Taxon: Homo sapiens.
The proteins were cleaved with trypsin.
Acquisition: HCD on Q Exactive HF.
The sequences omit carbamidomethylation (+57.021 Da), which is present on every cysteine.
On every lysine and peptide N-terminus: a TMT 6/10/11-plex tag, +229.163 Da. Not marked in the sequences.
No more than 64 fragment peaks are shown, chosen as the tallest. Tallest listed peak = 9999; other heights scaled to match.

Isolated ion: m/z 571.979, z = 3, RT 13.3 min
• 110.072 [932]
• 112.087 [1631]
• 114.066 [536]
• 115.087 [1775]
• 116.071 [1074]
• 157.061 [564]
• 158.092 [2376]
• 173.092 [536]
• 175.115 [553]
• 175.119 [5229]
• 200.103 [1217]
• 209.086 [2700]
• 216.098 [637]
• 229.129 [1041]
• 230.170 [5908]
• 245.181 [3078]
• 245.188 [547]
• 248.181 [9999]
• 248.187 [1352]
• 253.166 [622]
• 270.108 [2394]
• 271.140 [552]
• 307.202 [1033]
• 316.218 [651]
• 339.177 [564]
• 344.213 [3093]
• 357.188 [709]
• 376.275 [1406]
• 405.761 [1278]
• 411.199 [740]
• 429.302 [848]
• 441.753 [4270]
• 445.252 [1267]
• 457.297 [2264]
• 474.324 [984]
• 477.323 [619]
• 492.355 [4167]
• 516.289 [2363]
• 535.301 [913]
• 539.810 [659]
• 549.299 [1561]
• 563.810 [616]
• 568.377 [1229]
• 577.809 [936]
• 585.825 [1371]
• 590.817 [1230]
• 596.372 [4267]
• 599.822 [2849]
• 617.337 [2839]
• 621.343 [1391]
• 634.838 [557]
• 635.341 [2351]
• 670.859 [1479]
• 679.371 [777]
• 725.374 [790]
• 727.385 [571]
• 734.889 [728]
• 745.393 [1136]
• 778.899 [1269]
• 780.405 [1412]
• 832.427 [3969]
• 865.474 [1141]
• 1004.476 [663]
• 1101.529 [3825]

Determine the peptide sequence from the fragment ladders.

Taking the precursor at m/z 571.979 with its charge of 3+, we get a neutral mass of 1712.915 Da.

Here is the y series, read from the C-terminus and starting from water plus a proton (19.018):
y1 175.119: +156.101 = R
y? 445.252: +270.133 = possibly N + R
y? 516.289: +71.037 = A
y? 617.337: +101.048 = T
y? 745.393: +128.056 = Q
y? 832.427: +87.034 = S
y? 1004.476: +172.049 = possibly D + G
y? 1101.529: +97.053 = P
Delta mass, final y ion to intact peptide (MH+): 612.39 = a stretch of undetermined residues

b series, read from the N-terminus, starting from a proton (1.007):
b1 344.213: +343.206 = N with the terminal +229.16
b2 457.297: +113.084 = L/I

Between the cleavages of b 457.297 and y 1101.529, by the precursor mass: 156.10 = R

Partial sequence: NLRP(172.049 Da)SQTA(270.133 Da)R. L is written for L/I.

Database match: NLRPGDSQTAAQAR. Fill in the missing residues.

The gap of 172.049 is GD, calculated 172.048.
The gap of 270.133 is AQA, calculated 270.133.
Total: 1712.912 Da calculated, 1712.915 Da from the precursor.

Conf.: 99%
Peaks accounted for: 112.087 [immonium R-17], 158.092 [y1-17], 173.092 [internal TA], 175.119 [y1], 200.103 [internal AQ], 216.098 [internal SQ], 229.129 [y2-17], 230.170 [intact tag], 270.108 [internal PGD], 271.140 [internal AAQ], 307.202 [b3^2], 316.218 [a1], 344.213 [b1], 357.188 [y3-17], 429.302 [a2], 441.753 [b6^2], 445.252 [y4], 457.297 [b2], 516.289 [y5], 549.299 [b8^2], 590.817 [b9-18^2], 596.372 [b3-17], 599.822 [b9^2], 617.337 [y6], 635.341 [b10^2], 670.859 [b11^2], 727.385 [y7-18], 734.889 [b12^2], 745.393 [y7], 832.427 [y8], 865.474 [b6-17], 1004.476 [y10], 1101.529 [y11]